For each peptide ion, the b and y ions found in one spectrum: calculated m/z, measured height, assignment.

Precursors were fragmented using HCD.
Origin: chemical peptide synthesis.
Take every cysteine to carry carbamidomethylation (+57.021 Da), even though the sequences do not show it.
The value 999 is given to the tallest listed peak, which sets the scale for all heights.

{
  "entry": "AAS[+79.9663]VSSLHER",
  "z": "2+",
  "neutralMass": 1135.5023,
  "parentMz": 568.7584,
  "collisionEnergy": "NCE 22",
  "mz": [143.08, 175.12, 304.16, 310.08, 364.69, 414.22, 441.22, 496.18, 497.72, 533.24, 554.30, 583.21, 641.34, 728.37, 827.44, 833.36, 962.40, 994.44],
  "I": [70, 110, 140, 170, 30, 120, 260, 50, 519, 100, 110, 10, 270, 999, 230, 60, 40, 70],
  "assignment": ["b2", "y1", "y2", "b3", "y6^2", "y7^2", "y3", "b5", "y8^2", "y9^2", "y4", "b6", "y5", "y6", "y7", "b8", "b9", "y8"]
}

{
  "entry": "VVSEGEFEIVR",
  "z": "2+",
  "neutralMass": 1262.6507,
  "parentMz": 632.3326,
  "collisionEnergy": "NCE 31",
  "mz": [175.12, 199.14, 274.19, 286.18, 387.27, 516.31, 533.26, 582.80, 663.38, 792.43, 849.45, 978.49, 1065.52, 1164.59],
  "I": [30, 270, 30, 60, 40, 50, 20, 10, 140, 60, 340, 110, 999, 50],
  "assignment": ["y1", "b2", "y2", "b3", "y3", "y4", "y9^2", "y10^2", "y5", "y6", "y7", "y8", "y9", "y10"]
}

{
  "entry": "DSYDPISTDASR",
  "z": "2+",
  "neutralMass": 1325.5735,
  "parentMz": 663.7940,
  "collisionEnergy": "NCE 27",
  "mz": [175.12, 203.07, 262.15, 333.19, 366.13, 423.72, 448.22, 481.16, 481.23, 549.26, 578.21, 636.29, 691.29, 749.38, 846.43, 961.46, 1124.52],
  "I": [10, 170, 20, 50, 80, 509, 40, 180, 70, 90, 40, 370, 30, 100, 999, 240, 40],
  "assignment": ["y1", "b2", "y2", "y3", "b3", "y8^2", "y4", "b4", "y9^2", "y5", "b5", "y6", "b6", "y7", "y8", "y9", "y10"]
}

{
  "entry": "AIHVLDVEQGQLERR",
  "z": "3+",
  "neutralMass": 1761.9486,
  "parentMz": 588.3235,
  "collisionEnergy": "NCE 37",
  "mz": [166.11, 175.12, 185.13, 322.19, 331.22, 421.26, 443.75, 508.27, 557.80, 573.35, 615.32, 649.37, 671.86, 721.39, 758.43, 789.92, 886.49, 1015.53],
  "I": [120, 150, 20, 400, 110, 60, 170, 40, 579, 10, 180, 40, 999, 809, 30, 220, 40, 20],
  "assignment": ["y2^2", "y1", "b2", "b3", "y2", "b4", "y7^2", "y8^2", "y9^2", "y4", "y10^2", "b6", "y11^2", "y12^2", "y6", "y13^2", "y7", "y8"]
}

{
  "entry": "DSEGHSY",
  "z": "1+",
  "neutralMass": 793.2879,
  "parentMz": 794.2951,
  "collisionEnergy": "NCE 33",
  "mz": [269.11, 406.17, 463.19, 526.19, 592.24, 613.22, 679.27],
  "I": [80, 559, 310, 999, 110, 729, 140],
  "assignment": ["y2", "y3", "y4", "b5", "y5", "b6", "y6"]
}

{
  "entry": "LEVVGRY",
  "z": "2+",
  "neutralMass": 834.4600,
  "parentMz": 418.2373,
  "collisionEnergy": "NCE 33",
  "mz": [182.08, 243.13, 338.18, 342.20, 395.20, 494.27, 593.34, 722.38],
  "I": [140, 450, 20, 20, 260, 470, 999, 390],
  "assignment": ["y1", "b2", "y2", "b3", "y3", "y4", "y5", "y6"]
}

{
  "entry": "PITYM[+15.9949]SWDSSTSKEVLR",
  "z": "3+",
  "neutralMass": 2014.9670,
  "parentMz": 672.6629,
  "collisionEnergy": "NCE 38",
  "mz": [159.09, 175.12, 211.14, 288.20, 312.19, 387.27, 475.26, 516.31, 561.29, 644.41, 697.85, 731.44, 832.49, 919.52, 1006.55, 1121.58, 1307.66, 1394.69],
  "I": [460, 999, 819, 270, 310, 330, 110, 519, 90, 280, 100, 440, 370, 360, 769, 649, 100, 340],
  "assignment": ["imm W", "y1", "b2", "y2", "b3", "y3", "b4", "y4", "y10^2", "y5", "y12^2", "y6", "y7", "y8", "y9", "y10", "y11", "y12"]
}

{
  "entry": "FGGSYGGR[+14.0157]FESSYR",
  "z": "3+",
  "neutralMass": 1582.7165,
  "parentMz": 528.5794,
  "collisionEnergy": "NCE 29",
  "mz": [175.12, 205.10, 262.12, 508.25, 512.25, 536.76, 618.29, 661.81, 690.32, 718.83, 788.36],
  "I": [10, 100, 30, 20, 20, 160, 180, 130, 480, 999, 10],
  "assignment": ["y1", "b2", "b3", "y8^2", "y4", "y9^2", "y10^2", "y11^2", "y12^2", "y13^2", "y6"]
}

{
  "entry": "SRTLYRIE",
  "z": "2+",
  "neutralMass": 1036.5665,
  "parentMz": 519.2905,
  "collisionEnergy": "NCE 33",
  "mz": [148.06, 244.14, 261.14, 389.22, 417.25, 445.76, 458.27, 475.77, 580.31, 621.34, 693.39, 777.44, 794.44],
  "I": [150, 150, 160, 999, 70, 170, 200, 40, 280, 150, 220, 80, 729],
  "assignment": ["y1", "b2", "y2", "b6^2", "y3", "b7^2", "b4", "y7^2", "y4", "b5", "y5", "b6", "y6"]
}

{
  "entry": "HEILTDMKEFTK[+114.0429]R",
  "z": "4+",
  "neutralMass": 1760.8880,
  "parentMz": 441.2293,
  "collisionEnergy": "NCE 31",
  "mz": [175.12, 267.11, 297.67, 333.19, 351.86, 380.19, 417.26, 461.76, 493.28, 499.27, 518.30, 527.28, 549.27, 584.79, 594.32, 635.32, 665.37, 673.33, 709.35, 794.42, 840.39, 922.51, 1053.55],
  "I": [160, 529, 70, 70, 30, 999, 110, 180, 440, 190, 120, 240, 80, 270, 60, 300, 180, 30, 270, 310, 60, 70, 30],
  "assignment": ["y1", "b2", "b5^2", "y4^2", "y7^3", "b3", "y2", "y6^2", "b4", "y11^3", "y3", "y7^2", "b9^2", "y8^2", "b5", "y9^2", "y4", "b11^2", "b6", "y5", "b7", "y6", "y7"]
}

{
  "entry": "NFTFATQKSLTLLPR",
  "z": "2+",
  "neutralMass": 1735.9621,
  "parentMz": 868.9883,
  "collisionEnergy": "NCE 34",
  "mz": [175.12, 262.12, 272.17, 363.17, 385.26, 498.34, 599.39, 614.37, 687.91, 712.47, 738.43, 799.50, 927.60, 1055.66, 1156.70, 1227.74, 1374.81, 1475.86],
  "I": [380, 719, 549, 430, 150, 130, 320, 120, 210, 250, 240, 999, 769, 659, 969, 919, 689, 420],
  "assignment": ["y1", "b2", "y2", "b3", "y3", "y4", "y5", "y11^2", "y12^2", "y6", "y13^2", "y7", "y8", "y9", "y10", "y11", "y12", "y13"]
}

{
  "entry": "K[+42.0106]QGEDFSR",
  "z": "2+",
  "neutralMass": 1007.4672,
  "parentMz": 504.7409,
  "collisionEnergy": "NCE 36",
  "mz": [175.12, 262.15, 299.17, 356.19, 409.22, 524.25, 653.29, 710.31, 838.37],
  "I": [120, 60, 140, 20, 410, 170, 60, 999, 240],
  "assignment": ["y1", "y2", "b2", "b3", "y3", "y4", "y5", "y6", "y7"]
}